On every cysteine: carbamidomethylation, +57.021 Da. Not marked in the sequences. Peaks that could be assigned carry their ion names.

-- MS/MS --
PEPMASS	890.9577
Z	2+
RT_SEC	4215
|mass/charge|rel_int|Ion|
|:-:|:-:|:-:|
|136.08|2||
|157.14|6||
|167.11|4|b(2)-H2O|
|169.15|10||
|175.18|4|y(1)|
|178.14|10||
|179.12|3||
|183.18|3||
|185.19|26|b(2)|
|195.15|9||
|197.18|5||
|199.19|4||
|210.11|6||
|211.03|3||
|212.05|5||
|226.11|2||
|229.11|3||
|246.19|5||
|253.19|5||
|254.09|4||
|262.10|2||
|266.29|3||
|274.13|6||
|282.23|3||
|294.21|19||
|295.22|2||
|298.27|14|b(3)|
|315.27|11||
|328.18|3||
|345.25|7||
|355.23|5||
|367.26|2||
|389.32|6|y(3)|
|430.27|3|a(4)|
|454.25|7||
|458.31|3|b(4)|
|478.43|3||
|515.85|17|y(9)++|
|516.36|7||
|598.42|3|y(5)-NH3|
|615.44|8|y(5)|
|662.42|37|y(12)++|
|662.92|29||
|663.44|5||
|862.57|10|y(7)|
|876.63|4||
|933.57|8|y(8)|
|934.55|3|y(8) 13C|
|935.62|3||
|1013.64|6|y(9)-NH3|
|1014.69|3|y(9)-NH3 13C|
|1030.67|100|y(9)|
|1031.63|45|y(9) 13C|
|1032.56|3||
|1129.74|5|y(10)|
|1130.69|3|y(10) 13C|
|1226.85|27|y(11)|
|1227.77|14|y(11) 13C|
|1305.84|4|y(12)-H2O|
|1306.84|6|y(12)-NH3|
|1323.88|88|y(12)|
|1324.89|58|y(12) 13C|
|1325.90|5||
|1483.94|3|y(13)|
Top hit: LALCPPVPASCPELTR
Assignment confidence: 99%
Competing matches: none close
PTMs: only the fixed ones | Elemental formula: C77H129N21O23S2 | Precursor mass error: -0.2 ppm | Explained intensity: 70% | Bond coverage: 11 of 15 | Precursor neutral mass: 1779.901 Da

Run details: Digestion enzyme: trypsin. Fragmentation type: HCD. Fragments were measured at unit resolution, so match them within 0.5 m/z.